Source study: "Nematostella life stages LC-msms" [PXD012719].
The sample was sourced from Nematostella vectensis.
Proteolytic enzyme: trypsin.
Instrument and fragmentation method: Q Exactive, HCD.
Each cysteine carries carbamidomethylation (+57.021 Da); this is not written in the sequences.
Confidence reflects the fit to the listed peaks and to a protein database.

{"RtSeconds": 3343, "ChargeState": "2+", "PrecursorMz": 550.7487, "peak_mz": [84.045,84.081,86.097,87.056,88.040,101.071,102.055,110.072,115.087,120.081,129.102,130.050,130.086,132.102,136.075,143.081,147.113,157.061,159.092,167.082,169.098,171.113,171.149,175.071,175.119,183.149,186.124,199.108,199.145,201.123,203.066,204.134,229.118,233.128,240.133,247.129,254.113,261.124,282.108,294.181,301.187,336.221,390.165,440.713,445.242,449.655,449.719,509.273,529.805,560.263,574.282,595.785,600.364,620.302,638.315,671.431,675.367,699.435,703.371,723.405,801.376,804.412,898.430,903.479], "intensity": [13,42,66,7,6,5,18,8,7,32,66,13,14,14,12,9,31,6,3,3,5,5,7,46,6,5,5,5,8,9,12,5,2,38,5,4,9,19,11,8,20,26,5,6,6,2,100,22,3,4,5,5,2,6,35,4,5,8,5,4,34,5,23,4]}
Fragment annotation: 84.045 is E-H2O immonium; 84.081 is K-NH3 immonium; 88.040 is a1; 102.055 is E immonium; 120.081 is F immonium; 129.102 is y1-H2O; 130.086 is y1-NH3; 136.075 is Y immonium; 147.113 is y1; 175.071 is a2; 203.066 is b2; 233.128 is int(PY-CO); 261.124 is int(PY); 282.108 is b3-H2O; 294.181 is y2; 390.165 is int(PYE); 440.713 is y8-H2O++; 449.719 is y8++; 509.273 is y5; 620.302 is y6-H2O; 638.315 is y6; 801.376 is y7; 898.430 is y8
Proposed peptides:
- DSPYEGGTFK (near certain, 99%)
Formula: C49H69N11O18
Monoisotopic mass: 1099.4822 Da
Share of listed intensity explained: 64%
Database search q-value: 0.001
Source protein: UBC core domain-containing protein (NEMVEDRAFT_v1g137658, A7S6Q0)
Residues: 46-55
Measured neutral mass: 1099.483 Da
Order taken from the database: D1-S2, G6-T8